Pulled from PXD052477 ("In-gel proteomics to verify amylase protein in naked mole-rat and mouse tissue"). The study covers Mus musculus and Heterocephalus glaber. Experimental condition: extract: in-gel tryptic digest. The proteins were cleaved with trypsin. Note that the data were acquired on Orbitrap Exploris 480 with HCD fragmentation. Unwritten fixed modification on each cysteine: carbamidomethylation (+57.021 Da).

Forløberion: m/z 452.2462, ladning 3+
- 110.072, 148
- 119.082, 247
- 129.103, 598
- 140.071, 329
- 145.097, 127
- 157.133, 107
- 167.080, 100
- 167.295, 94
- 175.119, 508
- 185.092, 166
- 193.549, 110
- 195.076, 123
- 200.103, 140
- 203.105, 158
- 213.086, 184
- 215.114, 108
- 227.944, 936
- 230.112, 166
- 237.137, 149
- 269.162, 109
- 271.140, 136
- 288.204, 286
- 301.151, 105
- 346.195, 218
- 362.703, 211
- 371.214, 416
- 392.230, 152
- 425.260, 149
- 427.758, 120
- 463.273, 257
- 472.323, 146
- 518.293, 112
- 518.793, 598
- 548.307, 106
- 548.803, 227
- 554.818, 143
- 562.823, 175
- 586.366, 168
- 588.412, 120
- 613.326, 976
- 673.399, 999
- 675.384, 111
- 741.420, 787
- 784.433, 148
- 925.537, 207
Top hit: ETAQAIKGMHIR (0.99)
Modified residues: none
Elemental formula: C57H99N19O17S
Theoretical neutral mass: 1353.7187 Da
Backbone bonds with an ion: 8 of 11
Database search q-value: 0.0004
Measured neutral mass: 1353.717 Da
Order taken from the database: E1-T2, A3-Q4, G8-M9
Identified fragments: 175.119 [y1 +R], 288.204 [y2 +I], 425.260 [y3 +H], 613.326 [y5 +GM], 741.420 [y6 +K], 371.214 [y6++], 427.758 [y7++ +I], 925.537 [y8 +A], 463.273 [y8++], 562.823 [y10++ +AQ], 518.793 [y9-NH3++], 213.086 [b2-H2O], 362.703 [b7-H2O++], 203.105 [a2], 200.103 [internal AQ], 271.140 [internal AQA], 301.151 [internal TAQ], 110.072 [imm H]